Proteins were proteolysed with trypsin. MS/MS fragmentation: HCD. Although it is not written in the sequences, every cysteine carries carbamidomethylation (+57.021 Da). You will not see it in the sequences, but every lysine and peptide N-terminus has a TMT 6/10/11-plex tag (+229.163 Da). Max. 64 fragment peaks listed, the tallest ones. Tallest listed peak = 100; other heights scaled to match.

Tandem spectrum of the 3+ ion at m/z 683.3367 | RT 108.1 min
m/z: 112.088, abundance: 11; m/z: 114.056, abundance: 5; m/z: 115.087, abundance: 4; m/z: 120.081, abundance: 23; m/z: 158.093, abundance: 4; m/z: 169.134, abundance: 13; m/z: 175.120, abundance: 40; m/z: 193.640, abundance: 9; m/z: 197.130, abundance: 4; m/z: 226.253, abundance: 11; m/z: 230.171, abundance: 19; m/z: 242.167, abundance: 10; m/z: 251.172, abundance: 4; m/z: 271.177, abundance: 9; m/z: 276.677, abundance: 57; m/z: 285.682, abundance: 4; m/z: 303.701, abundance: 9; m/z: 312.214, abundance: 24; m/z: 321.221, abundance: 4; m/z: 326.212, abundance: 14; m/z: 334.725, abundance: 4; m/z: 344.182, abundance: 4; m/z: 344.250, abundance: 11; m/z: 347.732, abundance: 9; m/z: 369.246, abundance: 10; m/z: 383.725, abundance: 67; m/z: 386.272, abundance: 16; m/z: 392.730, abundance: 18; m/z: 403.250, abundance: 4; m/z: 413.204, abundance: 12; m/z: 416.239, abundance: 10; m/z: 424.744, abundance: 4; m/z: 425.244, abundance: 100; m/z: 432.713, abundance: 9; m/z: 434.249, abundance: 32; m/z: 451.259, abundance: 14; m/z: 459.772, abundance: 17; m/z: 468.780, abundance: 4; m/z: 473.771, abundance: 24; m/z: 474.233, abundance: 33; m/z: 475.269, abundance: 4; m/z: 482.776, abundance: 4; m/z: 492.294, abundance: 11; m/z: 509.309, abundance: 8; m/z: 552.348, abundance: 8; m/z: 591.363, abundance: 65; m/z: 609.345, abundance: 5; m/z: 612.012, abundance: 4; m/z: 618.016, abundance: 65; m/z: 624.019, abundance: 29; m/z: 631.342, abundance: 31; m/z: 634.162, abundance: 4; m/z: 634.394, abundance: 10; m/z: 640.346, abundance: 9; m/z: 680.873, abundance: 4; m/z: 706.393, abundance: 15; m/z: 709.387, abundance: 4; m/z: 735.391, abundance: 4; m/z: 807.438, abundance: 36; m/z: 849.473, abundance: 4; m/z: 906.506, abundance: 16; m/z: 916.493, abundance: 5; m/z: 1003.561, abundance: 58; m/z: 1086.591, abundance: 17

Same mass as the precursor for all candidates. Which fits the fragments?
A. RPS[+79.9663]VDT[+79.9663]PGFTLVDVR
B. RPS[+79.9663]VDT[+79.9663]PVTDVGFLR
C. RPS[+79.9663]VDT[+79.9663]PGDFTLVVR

B fits best. Compare the matched b and y ions: 9 for A, 11 for B and 9 for C.

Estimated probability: 99%
Explained peaks:
mz,ion
112.088,imm(R-17)
120.081,imm(F)
158.093,y1-17
169.134,int. PV-28
175.120,y1
193.640,b1^2+
197.130,int. PV
230.171,tag ion
242.167,b2^2+
271.177,y2-17
276.677,b3-98^2+
326.212,b4-98^2+
383.725,b5-98^2+
386.272,b1
413.204,int. PVTD
432.713,b5^2+
474.233,b6-98^2+
475.269,y4-17
492.294,y4
552.348,b3-98
591.363,y5
706.393,y6
807.438,y7
906.506,y8
1003.561,y9
1086.591,y10-98